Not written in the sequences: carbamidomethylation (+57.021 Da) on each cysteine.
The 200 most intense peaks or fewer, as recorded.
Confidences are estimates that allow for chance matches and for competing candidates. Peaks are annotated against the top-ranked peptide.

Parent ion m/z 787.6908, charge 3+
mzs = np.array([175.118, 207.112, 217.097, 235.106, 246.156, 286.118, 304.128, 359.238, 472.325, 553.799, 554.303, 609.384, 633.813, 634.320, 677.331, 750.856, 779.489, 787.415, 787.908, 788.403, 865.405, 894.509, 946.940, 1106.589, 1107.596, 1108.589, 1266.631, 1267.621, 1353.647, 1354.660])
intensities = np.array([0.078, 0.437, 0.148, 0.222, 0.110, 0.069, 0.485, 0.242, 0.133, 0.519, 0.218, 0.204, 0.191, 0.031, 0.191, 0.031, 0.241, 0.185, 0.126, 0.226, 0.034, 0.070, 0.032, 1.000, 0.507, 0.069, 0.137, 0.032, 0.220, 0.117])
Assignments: 175.118 y1, 207.112 a2, 217.097 b2-H2O, 235.106 b2, 246.156 y2, 304.128 b3-H2O, 359.238 y3, 472.325 y4, 553.799 y10++, 554.303 y10++ isotope, 609.384 y5, 633.813 y11++, 634.320 y11++ isotope, 677.331 y12++, 750.856 y13++, 779.489 y7, 865.405 y15++, 894.509 y8, 946.940 y16++, 1106.589 y10, 1107.596 y10 isotope, 1266.631 y11, 1353.647 y12, 1354.660 y12 isotope
Proposed peptides:
#1 FSSFYDNFSCPDDGLHIIAR (confident, 99%)
Molecular formula: C106H149N27O33S
Precursor mass error: -1.1 ppm
Explained intensity: 89%
Bond coverage: 14 of 19
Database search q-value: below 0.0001
Organism: Pseudomonas putida
Residues whose order the peaks leave open: F1-S2, S3-F4, D6-N7, P11-D12, G14-L15

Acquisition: Taxonomy: Pseudomonas putida KT2440. Recorded for this sample: strain: PaW85 (KT2440 isogenic); material: whole cells; genotype: rluA deletion; medium: M9 glucose + casamino acids; time: mid-log phase. Protease used: trypsin. Instrument: LTQ Orbitrap XL.